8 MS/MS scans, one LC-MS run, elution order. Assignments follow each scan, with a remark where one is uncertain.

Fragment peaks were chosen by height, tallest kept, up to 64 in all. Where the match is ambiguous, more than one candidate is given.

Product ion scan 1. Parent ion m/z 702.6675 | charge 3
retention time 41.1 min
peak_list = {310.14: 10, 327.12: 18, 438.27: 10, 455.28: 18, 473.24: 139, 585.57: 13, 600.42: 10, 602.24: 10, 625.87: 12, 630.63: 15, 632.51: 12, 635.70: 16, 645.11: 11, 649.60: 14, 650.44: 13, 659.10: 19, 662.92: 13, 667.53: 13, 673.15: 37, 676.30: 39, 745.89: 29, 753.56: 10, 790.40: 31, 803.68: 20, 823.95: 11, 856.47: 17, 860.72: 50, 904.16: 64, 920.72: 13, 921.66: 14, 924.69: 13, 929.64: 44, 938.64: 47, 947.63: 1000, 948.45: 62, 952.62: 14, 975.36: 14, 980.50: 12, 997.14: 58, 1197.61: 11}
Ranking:
1. IVSSNDVGHDEYSTQS[Formyl]LVK	65%
2. IVSSNDVGHDEYS[Formyl]TQSLVK	10%
3. IVSSNDVGHDEYST[Formyl]QSLVK	5%
Positional isomers that this scan does not fully resolve.
Identified fragments, assuming the first:
m/z 947.63: y17²⁺
m/z 473.24: a5
m/z 904.16: y16²⁺
m/z 997.14: y18²⁺
m/z 860.72: y15²⁺
m/z 938.64: y17-H2O²⁺
m/z 790.40: y7
m/z 745.89: y13²⁺

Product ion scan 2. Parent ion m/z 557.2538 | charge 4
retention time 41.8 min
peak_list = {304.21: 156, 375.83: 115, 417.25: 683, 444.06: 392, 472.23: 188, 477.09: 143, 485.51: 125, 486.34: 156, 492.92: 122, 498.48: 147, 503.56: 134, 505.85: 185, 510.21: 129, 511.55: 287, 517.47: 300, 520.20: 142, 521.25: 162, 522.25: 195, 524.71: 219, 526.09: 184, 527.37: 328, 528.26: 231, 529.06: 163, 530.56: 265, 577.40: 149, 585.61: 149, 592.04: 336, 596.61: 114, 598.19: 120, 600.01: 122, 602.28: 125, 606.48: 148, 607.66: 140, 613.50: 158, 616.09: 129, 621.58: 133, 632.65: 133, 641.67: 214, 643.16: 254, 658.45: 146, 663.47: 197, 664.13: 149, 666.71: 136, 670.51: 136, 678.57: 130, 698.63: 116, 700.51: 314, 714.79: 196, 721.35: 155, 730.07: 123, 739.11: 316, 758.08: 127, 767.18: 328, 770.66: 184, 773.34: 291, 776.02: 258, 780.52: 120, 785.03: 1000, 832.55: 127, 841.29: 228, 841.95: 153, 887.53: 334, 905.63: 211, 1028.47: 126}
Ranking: unassigned

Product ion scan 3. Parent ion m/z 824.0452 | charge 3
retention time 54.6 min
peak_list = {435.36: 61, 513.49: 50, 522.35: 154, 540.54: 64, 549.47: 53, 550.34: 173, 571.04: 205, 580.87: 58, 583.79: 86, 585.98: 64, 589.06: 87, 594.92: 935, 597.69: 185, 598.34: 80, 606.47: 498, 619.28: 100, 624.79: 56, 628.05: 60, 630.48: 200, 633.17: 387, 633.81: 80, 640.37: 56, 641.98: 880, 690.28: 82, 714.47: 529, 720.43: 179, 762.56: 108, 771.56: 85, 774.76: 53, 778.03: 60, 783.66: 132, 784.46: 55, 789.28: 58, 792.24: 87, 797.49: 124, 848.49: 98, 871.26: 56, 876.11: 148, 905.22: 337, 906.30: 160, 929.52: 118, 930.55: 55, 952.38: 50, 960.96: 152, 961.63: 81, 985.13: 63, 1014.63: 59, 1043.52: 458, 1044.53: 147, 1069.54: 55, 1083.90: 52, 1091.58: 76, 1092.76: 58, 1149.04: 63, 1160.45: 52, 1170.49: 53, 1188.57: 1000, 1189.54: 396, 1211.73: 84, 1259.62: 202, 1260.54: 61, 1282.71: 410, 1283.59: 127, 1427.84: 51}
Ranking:
1. RGNAGDC[Propionamide]LANPAAPWGQGIDMER	70%
Identified fragments:
m/z 1188.57: y10
m/z 594.92: y10²⁺
m/z 641.98: b13²⁺
m/z 714.47: y13²⁺
m/z 606.47: b12²⁺
m/z 1043.52: b10
m/z 1282.71: b13
m/z 1189.54: y10 isotope
m/z 571.04: b11²⁺
m/z 1259.62: y11
m/z 630.48: y11²⁺
m/z 720.43: y6
m/z 550.34: y4
m/z 522.35: b10²⁺
m/z 960.96: b19²⁺
m/z 876.11: b17²⁺
m/z 1044.53: b10 isotope
m/z 783.66: b15²⁺
m/z 1283.59: b13 isotope
m/z 929.52: b9
m/z 762.56: y14-H2O²⁺
m/z 848.49: y7
m/z 771.56: y14²⁺
m/z 1211.73: b12
m/z 690.28: b14²⁺
m/z 1091.58: y9
m/z 435.36: y3
m/z 1260.54: y11 isotope
m/z 1092.76: y9 isotope
m/z 930.55: b9 isotope
m/z 1170.49: y10-H2O
m/z 1427.84: y13

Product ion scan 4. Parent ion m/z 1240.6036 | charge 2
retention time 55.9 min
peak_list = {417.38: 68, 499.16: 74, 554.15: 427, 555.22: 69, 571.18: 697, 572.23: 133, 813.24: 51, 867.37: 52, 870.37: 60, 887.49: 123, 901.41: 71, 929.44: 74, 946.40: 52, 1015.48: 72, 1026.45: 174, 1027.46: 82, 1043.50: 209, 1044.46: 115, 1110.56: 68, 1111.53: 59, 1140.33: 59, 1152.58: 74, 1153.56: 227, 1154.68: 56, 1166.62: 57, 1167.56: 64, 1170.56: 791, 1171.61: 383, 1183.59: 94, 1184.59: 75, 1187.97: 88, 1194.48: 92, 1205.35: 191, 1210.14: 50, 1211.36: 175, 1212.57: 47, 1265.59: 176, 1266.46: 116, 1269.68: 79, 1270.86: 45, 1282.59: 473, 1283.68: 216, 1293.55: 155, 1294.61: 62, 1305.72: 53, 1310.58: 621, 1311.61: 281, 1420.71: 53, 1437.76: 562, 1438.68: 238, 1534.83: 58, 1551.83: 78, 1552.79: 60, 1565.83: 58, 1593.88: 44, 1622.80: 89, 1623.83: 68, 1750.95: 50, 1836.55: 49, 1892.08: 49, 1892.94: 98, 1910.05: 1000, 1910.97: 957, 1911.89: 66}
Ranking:
1. RGNAGDC[Propionamide]LANPAVPWGQGVEIER	40%
Identified fragments:
m/z 1910.05: y17
m/z 1910.97: y17 isotope
m/z 1170.56: y10
m/z 571.18: b6
m/z 1310.58: b13
m/z 1437.76: y13
m/z 1282.59: a13
m/z 554.15: b6-NH3
m/z 1171.61: y10 isotope
m/z 1311.61: b13 isotope
m/z 1438.68: y13 isotope
m/z 1043.50: b10
m/z 1026.45: b10-NH3
m/z 1293.55: b13-NH3
m/z 572.23: b6 isotope
m/z 887.49: y8
m/z 1044.46: b10 isotope
m/z 1892.94: y17-NH3
m/z 1183.59: a12
m/z 1194.48: b12-NH3
m/z 1622.80: y15
m/z 1027.46: b10-NH3 isotope
m/z 1269.68: y11
m/z 1551.83: y14
m/z 1152.58: y10-H2O
m/z 929.44: b9
m/z 1015.48: a10
m/z 901.41: a9
m/z 555.22: b6-NH3 isotope
m/z 1623.83: y15 isotope
m/z 417.38: y3
m/z 1294.61: b13-NH3 isotope
m/z 870.37: y8-NH3
m/z 1552.79: y14 isotope
m/z 1534.83: y14-NH3
m/z 1565.83: a15
m/z 1420.71: y13-NH3
m/z 1892.08: y17-H2O
m/z 1270.86: y11 isotope
m/z 1593.88: b15

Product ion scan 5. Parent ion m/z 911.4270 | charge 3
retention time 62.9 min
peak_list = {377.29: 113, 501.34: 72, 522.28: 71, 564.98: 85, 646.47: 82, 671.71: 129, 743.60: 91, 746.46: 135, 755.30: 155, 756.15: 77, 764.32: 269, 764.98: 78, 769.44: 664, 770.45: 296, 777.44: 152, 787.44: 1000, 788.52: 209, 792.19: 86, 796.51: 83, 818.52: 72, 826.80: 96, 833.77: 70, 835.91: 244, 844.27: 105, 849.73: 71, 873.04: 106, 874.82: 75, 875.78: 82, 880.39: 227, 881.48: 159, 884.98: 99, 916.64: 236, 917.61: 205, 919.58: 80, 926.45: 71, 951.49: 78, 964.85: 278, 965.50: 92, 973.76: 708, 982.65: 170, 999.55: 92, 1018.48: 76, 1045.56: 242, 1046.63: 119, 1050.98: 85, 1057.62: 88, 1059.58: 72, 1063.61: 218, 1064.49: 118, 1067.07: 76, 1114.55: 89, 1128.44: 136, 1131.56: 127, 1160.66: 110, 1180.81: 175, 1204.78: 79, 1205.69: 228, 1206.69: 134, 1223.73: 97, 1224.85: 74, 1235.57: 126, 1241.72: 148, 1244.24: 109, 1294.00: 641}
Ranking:
1. AYHEQLSVAEITNAC[Carbamidomethyl]FE[Dehydrated]PANQMVK	70%
2. AYHEQLSVAEIT[Dehydrated]NAC[Carbamidomethyl]FEPANQMVK	15%
Positional isomers that this scan does not fully resolve.
Identified fragments, assuming the first:
m/z 787.44: y7
m/z 973.76: b17²⁺
m/z 769.44: y7-H2O
m/z 1294.00: b23²⁺
m/z 770.45: y7-H2O isotope
m/z 764.32: b14²⁺
m/z 1045.56: y9
m/z 1205.69: y10
m/z 880.39: y8-H2O
m/z 788.52: y7 isotope
m/z 881.48: y8-H2O isotope
m/z 1241.72: b11
m/z 1128.44: b10
m/z 746.46: y13²⁺
m/z 1206.69: y10 isotope
m/z 1046.63: y9 isotope
m/z 377.29: y3
m/z 1244.24: b22²⁺
m/z 1223.73: b11-H2O
m/z 999.55: b9
m/z 1114.55: b20²⁺
m/z 1057.62: b19²⁺
m/z 564.98: b10²⁺
m/z 1224.85: b11-H2O isotope
m/z 501.34: b4
m/z 833.77: y22³⁺

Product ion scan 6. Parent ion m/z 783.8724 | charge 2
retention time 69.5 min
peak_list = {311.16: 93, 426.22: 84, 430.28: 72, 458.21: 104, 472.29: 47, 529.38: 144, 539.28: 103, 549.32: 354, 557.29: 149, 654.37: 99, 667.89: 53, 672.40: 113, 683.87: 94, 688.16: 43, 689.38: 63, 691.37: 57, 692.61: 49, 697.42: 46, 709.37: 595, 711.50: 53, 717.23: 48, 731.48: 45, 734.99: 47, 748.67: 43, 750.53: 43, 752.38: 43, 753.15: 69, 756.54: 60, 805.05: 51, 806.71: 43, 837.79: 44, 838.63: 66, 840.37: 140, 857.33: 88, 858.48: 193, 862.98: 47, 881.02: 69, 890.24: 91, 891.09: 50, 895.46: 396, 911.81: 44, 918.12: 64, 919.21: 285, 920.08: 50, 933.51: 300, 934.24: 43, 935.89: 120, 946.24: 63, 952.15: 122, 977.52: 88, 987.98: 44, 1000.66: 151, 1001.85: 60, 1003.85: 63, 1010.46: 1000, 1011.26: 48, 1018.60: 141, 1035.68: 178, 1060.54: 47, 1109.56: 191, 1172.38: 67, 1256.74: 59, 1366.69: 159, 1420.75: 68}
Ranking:
1. S[Dehydrated]IQFVDWC[Carbamidomethyl]PTGFK	75%
Identified fragments:
m/z 1010.46: y8
m/z 709.37: y6
m/z 895.46: y7
m/z 549.32: y5
m/z 858.48: b7
m/z 1109.56: y9
m/z 1366.69: y11-H2O
m/z 557.29: b5
m/z 529.38: a5
m/z 1018.60: b8
m/z 840.37: b7-H2O
m/z 672.40: b6
m/z 458.21: b4
m/z 539.28: b5-H2O
m/z 654.37: b6-H2O
m/z 683.87: y11-H2O²⁺
m/z 311.16: b3
m/z 430.28: a4
m/z 1420.75: b12
m/z 691.37: y6-H2O

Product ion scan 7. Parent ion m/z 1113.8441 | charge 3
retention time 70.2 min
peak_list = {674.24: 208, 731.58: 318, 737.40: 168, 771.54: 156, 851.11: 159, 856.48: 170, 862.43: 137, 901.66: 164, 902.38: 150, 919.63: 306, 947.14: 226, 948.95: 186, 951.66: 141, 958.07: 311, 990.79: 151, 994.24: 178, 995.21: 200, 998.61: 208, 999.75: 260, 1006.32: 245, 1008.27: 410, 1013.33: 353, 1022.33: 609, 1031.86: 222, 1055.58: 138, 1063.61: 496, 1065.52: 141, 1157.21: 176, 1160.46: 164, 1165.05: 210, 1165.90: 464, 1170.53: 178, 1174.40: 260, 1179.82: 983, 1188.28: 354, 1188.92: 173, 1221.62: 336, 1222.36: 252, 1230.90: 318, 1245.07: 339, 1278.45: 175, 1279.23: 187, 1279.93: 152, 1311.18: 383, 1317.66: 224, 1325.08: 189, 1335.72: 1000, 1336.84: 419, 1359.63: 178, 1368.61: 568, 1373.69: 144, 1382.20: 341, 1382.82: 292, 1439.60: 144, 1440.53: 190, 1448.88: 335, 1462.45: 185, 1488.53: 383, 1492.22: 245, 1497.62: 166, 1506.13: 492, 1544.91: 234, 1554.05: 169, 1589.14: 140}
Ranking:
1. EAESC[Carbamidomethyl]DC[Carbamidomethyl]LQGFQLTHS[Formyl]LGGGTGSGMGTLLISK	75%
2. EAESC[Carbamidomethyl]DC[Carbamidomethyl]LQGFQLT[Formyl]HSLGGGTGSGMGTLLISK	10%
Positional isomers that this scan does not fully resolve.
Identified fragments, assuming the first:
m/z 1335.72: y15
m/z 1022.33: y21²⁺
m/z 1063.61: y11
m/z 1506.13: y29²⁺
m/z 1336.84: y15 isotope
m/z 1188.28: y24²⁺
m/z 1382.20: y27²⁺
m/z 1245.07: y25²⁺
m/z 1221.62: y13
m/z 1448.88: y16
m/z 731.58: y7
m/z 958.07: y20²⁺
m/z 919.63: y9
m/z 1544.91: b30-H2O²⁺
m/z 674.24: b6-H2O
m/z 1440.53: b28²⁺
m/z 1462.45: y28²⁺
m/z 1554.05: b30²⁺
m/z 901.66: y19²⁺
m/z 851.11: y18²⁺
m/z 862.43: y8

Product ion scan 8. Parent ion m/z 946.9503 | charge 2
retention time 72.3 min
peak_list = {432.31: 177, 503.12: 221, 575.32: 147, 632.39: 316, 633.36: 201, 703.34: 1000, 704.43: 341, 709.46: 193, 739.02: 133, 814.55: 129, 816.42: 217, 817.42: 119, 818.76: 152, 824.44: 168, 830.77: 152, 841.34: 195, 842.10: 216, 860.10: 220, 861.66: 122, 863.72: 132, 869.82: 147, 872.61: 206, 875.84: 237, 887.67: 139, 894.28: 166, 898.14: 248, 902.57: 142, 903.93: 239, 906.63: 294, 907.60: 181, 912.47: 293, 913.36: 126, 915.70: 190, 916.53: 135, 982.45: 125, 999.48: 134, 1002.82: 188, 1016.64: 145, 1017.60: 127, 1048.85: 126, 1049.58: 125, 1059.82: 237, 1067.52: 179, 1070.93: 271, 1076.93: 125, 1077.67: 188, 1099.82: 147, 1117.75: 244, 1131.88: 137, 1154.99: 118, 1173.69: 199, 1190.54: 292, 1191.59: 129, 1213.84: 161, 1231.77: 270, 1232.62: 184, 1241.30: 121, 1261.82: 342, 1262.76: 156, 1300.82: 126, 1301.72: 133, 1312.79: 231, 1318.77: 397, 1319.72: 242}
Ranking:
1. AVC[Carbamidomethyl]MLSNTT[Formyl]AIAEAWAR	85%
Modified residues: carbamidomethylation on C3 and formylation on T9
Calculated mass: 1891.8921 Da
Identified fragments:
m/z 703.34: y6
m/z 1318.77: y12
m/z 1261.82: b12
m/z 704.43: y6 isotope
m/z 632.39: y5
m/z 1190.54: b11
m/z 1231.77: y11
m/z 1117.75: y10
m/z 1319.72: y12 isotope
m/z 816.42: y7
m/z 1173.69: b11-NH3
m/z 1077.67: b10
m/z 1232.62: y11 isotope
m/z 432.31: y3
m/z 1262.76: b12 isotope
m/z 575.32: b5
m/z 1016.64: y9
m/z 887.67: y8
m/z 1301.72: y12-NH3
m/z 1191.59: b11 isotope
m/z 817.42: y7 isotope

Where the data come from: Species in the dataset: Mus musculus and Rattus norvegicus. Conditions of this sample: method: Orbitrap Elite, nanoLC-MS/MS, CID top-10, positive; genotype: wild type; treatment: affinity purification with anti-GluA1-4 antibody mix. Cleavage enzyme: trypsin. Fragmentation mode: CID. Expect fragment mass errors of up to 0.5 m/z.